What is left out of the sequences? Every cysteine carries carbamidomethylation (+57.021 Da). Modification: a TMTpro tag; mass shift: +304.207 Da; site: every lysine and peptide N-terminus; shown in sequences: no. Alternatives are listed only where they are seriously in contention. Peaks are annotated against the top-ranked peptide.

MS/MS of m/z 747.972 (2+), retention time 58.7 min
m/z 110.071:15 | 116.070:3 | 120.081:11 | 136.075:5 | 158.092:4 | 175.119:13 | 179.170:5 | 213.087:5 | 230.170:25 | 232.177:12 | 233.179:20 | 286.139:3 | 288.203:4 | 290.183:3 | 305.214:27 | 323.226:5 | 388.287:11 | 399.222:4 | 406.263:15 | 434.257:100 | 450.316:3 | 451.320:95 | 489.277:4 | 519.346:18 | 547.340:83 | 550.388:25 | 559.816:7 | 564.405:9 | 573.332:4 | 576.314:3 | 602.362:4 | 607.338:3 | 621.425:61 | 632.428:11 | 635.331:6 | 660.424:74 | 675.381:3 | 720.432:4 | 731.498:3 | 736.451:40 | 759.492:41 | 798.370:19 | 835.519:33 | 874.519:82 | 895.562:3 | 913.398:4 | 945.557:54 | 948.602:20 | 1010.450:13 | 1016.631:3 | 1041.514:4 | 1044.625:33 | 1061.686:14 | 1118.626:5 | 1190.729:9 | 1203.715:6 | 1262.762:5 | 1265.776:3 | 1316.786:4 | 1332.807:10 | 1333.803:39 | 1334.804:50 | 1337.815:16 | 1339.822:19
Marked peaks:
- y1, 451.32
- y2, 550.39
- y3, 621.43
- y4, 736.45
- y5, 835.52
- y6, 948.60
- y7, 1061.69
- b1, 434.26
- b2, 547.34
- b3, 660.42
- b4, 759.49
- b5, 874.52
- b6, 945.56
- b7, 1044.63
- a1, 406.26
- a2, 519.35
- a3, 632.43
- a4, 731.50
- a7, 1016.63
- int VDA, 286.14
- int IVDA, 399.22
- whole tag, 305.21
Possible identities: {"EIIVDAVK": "99%"}
Molecular formula: C56[13C]14H121N11[15N]4O19
Monoisotopic mass: 1493.9314 Da
Share of listed intensity explained: 68%
Source protein: Ribonucleoside-diphosphate reductase subunit M2 B (RRM2B, Q7LG56)
Position in protein: 253-260
Species: Homo sapiens

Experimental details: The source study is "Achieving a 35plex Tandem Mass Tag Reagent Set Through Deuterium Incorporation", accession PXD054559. organism=Homo sapiens. Conditions of this sample: material: cells. The peptides come from proteins digested with trypsin. Fragmentation | HCD.